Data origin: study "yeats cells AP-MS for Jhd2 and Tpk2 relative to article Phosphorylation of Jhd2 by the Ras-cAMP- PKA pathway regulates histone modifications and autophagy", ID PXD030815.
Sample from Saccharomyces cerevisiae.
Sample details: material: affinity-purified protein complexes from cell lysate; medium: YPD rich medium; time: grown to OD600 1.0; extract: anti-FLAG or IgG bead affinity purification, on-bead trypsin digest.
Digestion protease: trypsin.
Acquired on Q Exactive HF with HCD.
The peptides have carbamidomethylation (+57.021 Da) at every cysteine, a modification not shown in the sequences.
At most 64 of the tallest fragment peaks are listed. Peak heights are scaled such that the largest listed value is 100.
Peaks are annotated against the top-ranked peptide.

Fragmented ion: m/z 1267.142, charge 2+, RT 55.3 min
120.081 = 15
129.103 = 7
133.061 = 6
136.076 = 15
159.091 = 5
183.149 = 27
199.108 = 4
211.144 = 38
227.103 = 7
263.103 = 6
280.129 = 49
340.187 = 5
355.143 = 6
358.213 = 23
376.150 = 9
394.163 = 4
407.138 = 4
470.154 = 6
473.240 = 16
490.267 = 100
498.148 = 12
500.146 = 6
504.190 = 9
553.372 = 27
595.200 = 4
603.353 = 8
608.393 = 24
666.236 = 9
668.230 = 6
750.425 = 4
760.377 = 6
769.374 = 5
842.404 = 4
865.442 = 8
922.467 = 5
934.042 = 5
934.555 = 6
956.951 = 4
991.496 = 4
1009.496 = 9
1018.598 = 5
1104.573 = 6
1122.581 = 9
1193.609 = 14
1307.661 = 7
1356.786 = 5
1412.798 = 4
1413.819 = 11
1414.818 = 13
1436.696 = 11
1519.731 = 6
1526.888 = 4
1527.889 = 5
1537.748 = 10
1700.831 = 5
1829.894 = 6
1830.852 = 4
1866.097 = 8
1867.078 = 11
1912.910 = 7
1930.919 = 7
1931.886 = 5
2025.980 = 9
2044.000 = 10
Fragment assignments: 120.081 F immonium | 133.061 y1+ | 136.076 Y immonium | 183.149 int(LP-CO) | 211.144 int(LP) | 263.103 y2-NH3+ | 280.129 y2+ | 358.213 int(PIF) | 376.150 int(ETY-H2O) | 394.163 int(ETY) | 473.240 y4-NH3+ | 490.267 y4+ | 603.353 y5+ | 750.425 b7+ | 760.377 b15-H2O++ | 769.374 b15++ | 842.404 b16-NH3++ | 865.442 b8+ | 922.467 b9+ | 956.951 b18-H2O++ | 991.496 b10-H2O+ | 1009.496 b10+ | 1104.573 b11-H2O+ | 1122.581 b11+ | 1193.609 b12+ | 1307.661 b13+ | 1436.696 b14+ | 1519.731 b15-H2O+ | 1537.748 b15+ | 1700.831 b16+ | 1912.910 b18-H2O+ | 1930.919 b18+ | 2025.980 b19-H2O+ | 2044.000 b19+
Sequence: AILDSIHDGSLANETYETLPIFN (0.90)
PTMs: none
Formula: C113H173N27O39
Monoisotopic mass: 2532.2384 Da
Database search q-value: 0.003
Protein match: Phosphoenolpyruvate carboxykinase (ATP) (PCK1, P10963)
Species: Saccharomyces cerevisiae
Observed mass: 2532.269 Da
Peptide ends: one end was not made by the enzyme
Order not fixed by the main ion series: A1-H7, E17-T18, P20-I21